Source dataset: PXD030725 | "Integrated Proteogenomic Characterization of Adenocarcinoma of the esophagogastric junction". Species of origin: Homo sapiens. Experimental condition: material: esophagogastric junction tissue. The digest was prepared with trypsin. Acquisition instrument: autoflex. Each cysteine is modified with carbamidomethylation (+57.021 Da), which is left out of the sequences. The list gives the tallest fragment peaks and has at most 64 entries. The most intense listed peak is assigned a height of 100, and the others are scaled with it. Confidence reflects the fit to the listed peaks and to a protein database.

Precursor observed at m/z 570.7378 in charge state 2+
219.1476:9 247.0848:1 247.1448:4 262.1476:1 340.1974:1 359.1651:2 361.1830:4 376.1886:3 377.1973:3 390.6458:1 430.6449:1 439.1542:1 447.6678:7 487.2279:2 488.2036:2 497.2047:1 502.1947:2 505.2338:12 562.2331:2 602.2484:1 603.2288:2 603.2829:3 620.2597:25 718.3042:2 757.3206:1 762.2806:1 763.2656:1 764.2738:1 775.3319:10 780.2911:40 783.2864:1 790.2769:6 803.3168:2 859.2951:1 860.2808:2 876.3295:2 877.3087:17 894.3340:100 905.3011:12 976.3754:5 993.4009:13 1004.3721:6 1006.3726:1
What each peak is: 262.1476 [y2]; 376.1886 [y3]; 505.2338 [y4]; 620.2597 [y5]; 780.2911 [y6]; 390.6458 [y6 2+]; 894.3340 [y7]; 447.6678 [y7 2+]; 993.4009 [y8]; 497.2047 [y8 2+]; 247.1448 [b2]; 361.1830 [b3]; 359.1651 [y3-NH3]; 487.2279 [y4-H2O]; 488.2036 [y4-NH3]; 602.2484 [y5-H2O]; 603.2288 [y5-NH3]; 762.2806 [y6-H2O]; 763.2656 [y6-NH3]; 876.3295 [y7-H2O]; 877.3087 [y7-NH3]; 439.1542 [y7-NH3 2+]; 976.3754 [y8-NH3]; 219.1476 [a2]; 562.2331 [prec-NH3 2+]
Top candidate: FVNCDENSR (confidence 99%)
Chemical formula: C45H69N15O18S
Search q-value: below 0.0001
Taxon: Homo sapiens
Precursor neutral mass: 1139.461 Da
Peptide ends: one end was not made by the enzyme